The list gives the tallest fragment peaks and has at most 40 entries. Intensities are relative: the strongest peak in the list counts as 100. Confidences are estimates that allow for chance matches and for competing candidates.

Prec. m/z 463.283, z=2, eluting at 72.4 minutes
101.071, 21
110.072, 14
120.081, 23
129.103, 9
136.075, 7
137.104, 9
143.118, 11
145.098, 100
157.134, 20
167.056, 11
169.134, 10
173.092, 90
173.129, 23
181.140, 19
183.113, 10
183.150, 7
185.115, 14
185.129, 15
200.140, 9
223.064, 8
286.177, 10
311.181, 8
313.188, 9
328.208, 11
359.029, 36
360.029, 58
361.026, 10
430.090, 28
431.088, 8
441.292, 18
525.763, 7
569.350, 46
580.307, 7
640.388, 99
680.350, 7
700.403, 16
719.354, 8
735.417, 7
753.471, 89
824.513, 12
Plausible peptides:
1) TALAQIFR(+6) - 0.99
Elemental formula: C36[13C]6H70N12O11
Explained intensity: 64%
Protein match: Intraflagellar transport protein 27 homolog (IFT27, Q9BW83)
Location: 19-26
Protein's organism: Homo sapiens
Neutral mass: 924.551 Da
Labelled peaks: 101.07 imm. Q, 120.08 imm. F, 145.10 a(2), 157.13 int. AL-28, 173.09 b(2), 181.14 y(1), 185.13 int. AL, 286.18 b(3), 311.18 y(2)-17, 313.19 int. LAQ, 328.21 y(2), 441.29 y(3), 569.35 y(4), 640.39 y(5), 753.47 y(6), 824.51 y(7)

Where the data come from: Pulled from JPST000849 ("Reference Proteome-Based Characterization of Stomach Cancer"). Sample origin: Homo sapiens. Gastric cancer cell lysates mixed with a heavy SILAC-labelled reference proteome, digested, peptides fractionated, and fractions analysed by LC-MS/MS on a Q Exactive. Protein digestion was performed with trypsin. MS instrument: Q Exactive | fragmentation: HCD.